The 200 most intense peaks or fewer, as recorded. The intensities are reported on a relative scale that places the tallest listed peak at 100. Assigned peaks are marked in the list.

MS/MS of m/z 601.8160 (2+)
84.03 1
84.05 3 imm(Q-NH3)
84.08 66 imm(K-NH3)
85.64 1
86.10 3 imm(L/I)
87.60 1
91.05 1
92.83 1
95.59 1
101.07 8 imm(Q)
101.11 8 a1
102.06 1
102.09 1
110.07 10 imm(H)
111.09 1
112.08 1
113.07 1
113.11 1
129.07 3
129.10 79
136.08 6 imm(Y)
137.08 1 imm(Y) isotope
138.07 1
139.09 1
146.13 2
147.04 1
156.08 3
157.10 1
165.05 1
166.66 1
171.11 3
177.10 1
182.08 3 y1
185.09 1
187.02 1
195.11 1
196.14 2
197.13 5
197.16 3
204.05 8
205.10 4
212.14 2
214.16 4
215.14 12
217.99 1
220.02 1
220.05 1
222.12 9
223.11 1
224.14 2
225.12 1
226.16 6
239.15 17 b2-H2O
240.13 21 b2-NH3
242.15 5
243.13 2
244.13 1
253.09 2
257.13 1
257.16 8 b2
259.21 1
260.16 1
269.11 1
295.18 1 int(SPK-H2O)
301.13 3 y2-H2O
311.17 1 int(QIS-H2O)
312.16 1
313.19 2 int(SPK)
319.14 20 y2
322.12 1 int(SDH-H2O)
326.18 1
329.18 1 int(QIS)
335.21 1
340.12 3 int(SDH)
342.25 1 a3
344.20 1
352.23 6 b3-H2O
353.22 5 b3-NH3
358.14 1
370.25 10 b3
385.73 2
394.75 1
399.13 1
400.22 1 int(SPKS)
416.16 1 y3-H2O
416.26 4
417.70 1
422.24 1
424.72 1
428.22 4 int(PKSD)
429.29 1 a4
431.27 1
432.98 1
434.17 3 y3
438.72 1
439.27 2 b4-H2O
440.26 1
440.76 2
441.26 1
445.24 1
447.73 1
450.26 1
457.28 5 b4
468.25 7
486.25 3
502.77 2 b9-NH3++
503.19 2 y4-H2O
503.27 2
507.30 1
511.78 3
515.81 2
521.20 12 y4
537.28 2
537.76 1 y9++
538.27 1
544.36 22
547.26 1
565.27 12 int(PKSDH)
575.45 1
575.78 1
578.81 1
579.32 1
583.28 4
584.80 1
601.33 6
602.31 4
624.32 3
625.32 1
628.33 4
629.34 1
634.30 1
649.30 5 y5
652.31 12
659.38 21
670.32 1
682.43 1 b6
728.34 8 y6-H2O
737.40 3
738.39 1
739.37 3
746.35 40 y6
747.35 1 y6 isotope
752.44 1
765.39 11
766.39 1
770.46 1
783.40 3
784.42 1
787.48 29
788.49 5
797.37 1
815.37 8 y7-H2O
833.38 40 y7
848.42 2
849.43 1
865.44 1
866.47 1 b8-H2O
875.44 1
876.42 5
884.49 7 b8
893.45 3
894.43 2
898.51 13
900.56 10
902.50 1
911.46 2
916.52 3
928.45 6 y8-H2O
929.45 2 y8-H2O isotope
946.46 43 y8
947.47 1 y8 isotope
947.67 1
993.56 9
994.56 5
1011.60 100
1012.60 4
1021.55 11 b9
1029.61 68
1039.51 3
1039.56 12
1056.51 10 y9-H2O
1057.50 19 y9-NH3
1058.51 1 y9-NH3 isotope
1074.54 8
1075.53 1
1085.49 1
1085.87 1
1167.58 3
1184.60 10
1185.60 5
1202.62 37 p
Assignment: KQISPKSDHY
Posterior probability: 0.99
Modified residues: none
Monoisotopic mass: 1201.6091 Da
Precursor mass error: +6.9 ppm

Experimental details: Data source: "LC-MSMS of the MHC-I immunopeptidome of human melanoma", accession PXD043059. Material from Homo sapiens was analysed. The samples were not digested with a protease. Mass spectrometer used: orbitrap.